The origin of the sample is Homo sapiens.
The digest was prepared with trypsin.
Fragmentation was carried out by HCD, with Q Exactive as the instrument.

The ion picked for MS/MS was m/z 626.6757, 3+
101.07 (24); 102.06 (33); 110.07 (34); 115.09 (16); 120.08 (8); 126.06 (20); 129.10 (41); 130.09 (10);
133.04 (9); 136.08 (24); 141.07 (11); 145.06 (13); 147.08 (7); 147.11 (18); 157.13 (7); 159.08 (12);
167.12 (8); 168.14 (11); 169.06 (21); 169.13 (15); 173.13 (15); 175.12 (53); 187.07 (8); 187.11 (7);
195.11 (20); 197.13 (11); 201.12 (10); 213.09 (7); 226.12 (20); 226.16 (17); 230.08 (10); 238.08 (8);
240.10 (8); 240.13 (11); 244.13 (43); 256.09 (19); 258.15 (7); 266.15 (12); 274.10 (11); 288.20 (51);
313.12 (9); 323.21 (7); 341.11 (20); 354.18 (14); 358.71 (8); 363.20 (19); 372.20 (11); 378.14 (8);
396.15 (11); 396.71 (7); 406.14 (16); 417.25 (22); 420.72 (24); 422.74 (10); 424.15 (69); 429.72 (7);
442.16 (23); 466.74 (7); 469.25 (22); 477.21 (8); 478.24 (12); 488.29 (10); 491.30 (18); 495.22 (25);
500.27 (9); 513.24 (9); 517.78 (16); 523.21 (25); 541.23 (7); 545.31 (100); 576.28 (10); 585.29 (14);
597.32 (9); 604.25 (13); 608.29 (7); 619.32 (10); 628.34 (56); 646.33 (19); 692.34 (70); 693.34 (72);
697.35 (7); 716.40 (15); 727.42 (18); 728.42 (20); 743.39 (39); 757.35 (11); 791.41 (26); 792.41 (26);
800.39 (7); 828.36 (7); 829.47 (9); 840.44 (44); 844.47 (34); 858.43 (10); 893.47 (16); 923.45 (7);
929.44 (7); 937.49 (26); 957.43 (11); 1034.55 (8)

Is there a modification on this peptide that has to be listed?
No, there is none to report.

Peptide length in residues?
The peptide has 18 residues.

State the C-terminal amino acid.
Glutamine (Q).

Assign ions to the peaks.
147.08 (y1 +Q) | 244.13 (y2 +P) | 478.24 (y4 +PH) | 646.33 (y6 +PA) | 743.39 (y7 +P) | 372.20 (y7^2+) | 840.44 (y8 +P) | 420.72 (y8^2+) | 937.49 (y9 +P) | 469.25 (y9^2+) | 1034.55 (y10 +P) | 517.78 (y10^2+) | 226.16 (b2 +KP) | 323.21 (b3 +P) | 491.30 (b5 +PA) | 358.71 (b7^2+ +PQ) | 844.47 (b8 +Q) | 422.74 (b8^2+) | 226.12 (y2-H2O) | 266.15 (int PPA) | 354.18 (int PQQ) | 363.20 (int PPPA) | 500.27 (int PPAPH) | 619.32 (int PPAPQQ) | 101.07 (Q immonium) | 110.07 (H immonium)

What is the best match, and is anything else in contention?
1. KPPPAPQQPPPPPAPHPQ 0.99

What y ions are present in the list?
y1, y2, y4, y6, y7, y8, y9 and y10.

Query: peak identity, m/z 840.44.
m/z 840.44, ion y8, the last 8 residues (PPPAPHPQ), charge 1+.